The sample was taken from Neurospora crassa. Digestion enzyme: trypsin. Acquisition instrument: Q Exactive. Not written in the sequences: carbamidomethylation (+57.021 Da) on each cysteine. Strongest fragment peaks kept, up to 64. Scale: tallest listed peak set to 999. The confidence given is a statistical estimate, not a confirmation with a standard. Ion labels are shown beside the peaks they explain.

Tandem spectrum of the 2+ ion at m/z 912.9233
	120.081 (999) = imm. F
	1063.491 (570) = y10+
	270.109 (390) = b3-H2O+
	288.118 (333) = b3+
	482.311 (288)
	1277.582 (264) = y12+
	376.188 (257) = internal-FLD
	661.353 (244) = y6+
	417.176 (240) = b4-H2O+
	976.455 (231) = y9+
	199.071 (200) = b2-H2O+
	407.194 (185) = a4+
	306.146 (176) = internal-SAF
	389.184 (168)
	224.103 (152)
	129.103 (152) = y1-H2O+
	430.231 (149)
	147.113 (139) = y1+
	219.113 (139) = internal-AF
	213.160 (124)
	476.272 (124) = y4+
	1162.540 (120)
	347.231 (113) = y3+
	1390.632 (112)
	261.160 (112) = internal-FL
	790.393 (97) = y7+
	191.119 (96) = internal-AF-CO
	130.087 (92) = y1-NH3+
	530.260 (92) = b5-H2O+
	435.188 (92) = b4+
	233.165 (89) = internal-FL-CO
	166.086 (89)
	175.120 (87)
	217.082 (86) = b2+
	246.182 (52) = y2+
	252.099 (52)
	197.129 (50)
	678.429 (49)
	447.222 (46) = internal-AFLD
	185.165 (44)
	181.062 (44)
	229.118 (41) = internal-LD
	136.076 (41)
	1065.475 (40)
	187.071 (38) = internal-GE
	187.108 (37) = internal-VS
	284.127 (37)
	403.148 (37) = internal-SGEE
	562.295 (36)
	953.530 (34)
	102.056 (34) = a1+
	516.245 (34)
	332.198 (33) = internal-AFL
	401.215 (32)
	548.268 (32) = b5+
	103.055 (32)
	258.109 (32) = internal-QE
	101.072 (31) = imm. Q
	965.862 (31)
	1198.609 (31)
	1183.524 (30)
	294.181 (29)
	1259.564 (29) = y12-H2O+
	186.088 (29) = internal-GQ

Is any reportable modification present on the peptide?
Negative.

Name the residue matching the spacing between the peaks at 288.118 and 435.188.
The gap is 147.070, which matches phenylalanine (F), residue mass 147.068.

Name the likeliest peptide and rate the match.
ESAFLDVSGEEGQETVK
Confidence in the match: 99%
Next best: none close

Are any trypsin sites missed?
None were missed.

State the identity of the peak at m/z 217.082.
m/z 217.082 is b2+: the first 2 residues (ES), charge 1+.